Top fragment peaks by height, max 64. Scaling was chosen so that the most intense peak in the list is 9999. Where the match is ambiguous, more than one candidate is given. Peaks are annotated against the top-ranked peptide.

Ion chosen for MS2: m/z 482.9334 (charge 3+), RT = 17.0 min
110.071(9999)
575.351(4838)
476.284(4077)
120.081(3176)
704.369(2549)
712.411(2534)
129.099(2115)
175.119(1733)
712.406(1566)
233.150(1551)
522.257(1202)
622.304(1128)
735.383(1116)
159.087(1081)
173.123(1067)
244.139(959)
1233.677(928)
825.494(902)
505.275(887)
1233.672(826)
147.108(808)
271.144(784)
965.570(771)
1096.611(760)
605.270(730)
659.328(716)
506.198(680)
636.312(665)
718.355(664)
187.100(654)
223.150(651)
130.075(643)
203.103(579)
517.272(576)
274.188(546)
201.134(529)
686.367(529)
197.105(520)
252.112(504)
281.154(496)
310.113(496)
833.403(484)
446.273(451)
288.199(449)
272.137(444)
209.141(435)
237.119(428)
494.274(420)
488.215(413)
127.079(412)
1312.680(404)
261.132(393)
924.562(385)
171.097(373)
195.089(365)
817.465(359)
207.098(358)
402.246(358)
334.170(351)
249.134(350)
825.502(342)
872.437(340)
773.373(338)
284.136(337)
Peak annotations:
110.071 → Imm-H
575.351 → y5
476.284 → y4
712.411 → y6
175.119 → y1
735.383 → b7
825.494 → y7
1233.672 → y11
1096.611 → y10
605.270 → b6-NH3
506.198 → b5-NH3
718.355 → b7-NH3
310.113 → int HGD
924.562 → y8
195.089 → int HG
872.437 → b8
Leading candidate: VNHGDVLHVSTLR - 99%
Modifications: none | Elemental formula: C62H103N21O19 | Precursor error: +3.1 ppm | Intensity explained: 46% | Bond coverage: 8 of 12 | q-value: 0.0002 | Specificity: one end was not made by the enzyme | Order not shown by the fragments: V1-N2, G4-D5, S10-L12

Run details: Digest: trypsin.